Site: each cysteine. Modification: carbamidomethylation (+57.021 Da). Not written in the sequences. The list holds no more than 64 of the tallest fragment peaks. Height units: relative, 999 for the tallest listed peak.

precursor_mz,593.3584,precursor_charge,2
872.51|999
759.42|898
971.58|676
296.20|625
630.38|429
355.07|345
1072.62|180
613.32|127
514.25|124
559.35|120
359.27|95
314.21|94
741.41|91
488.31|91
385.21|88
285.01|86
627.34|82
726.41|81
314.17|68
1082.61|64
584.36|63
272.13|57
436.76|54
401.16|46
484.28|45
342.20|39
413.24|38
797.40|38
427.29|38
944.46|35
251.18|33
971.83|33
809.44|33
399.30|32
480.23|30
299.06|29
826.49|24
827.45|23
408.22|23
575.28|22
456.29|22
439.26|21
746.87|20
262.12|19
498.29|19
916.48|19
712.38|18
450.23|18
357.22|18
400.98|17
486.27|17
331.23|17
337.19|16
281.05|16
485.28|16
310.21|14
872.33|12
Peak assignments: y3 (359.27); y4 (488.31); y5 (559.35); y6 (630.38); y7 (759.42); y8 (872.51); y8(2+) (436.76); y9 (971.58); y10 (1072.62); b3 (314.21); b4 (427.29); b8 (827.45); y7-H2O (741.41); b3-H2O (296.20); b8-H2O (809.44); a4 (399.30); parent-H2O(2+) (584.36); internal EAA (272.13); internal LEA (314.17); internal VLE (342.20); internal EAAE (401.16); internal VLEA (413.24)
Interpretation: LTVLEAAELVK
Estimated confidence: almost certain
Other candidates: nothing close
Mods: none
Molecular formula: C54H96N12O17
Theoretical neutral mass: 1184.7016 Da
Precursor error: +0.5 ppm
Intensity explained: 75%
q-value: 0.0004
From protein: Large ribosomal subunit protein bL12 (rplL, Q1D7U4)
Protein positions: 14-24
Termini: one end was not made by the enzyme
Order taken from the database: L9-K11

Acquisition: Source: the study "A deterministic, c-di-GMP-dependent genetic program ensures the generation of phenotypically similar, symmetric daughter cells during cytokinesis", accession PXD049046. The biological material was derived from Myxococcus xanthus. Experimental condition: material: cells; treatment: biotin 100 µM and cephalexin 35 µg/ml; time: 4 h; medium: 1% CTT liquid medium; extract: streptavidin enrichment of biotinylated proteins, on-bead tryptic digest. Enzyme: trypsin. For these measurements the instrument was Orbitrap Exploris 480 and fragmentation was done by HCD.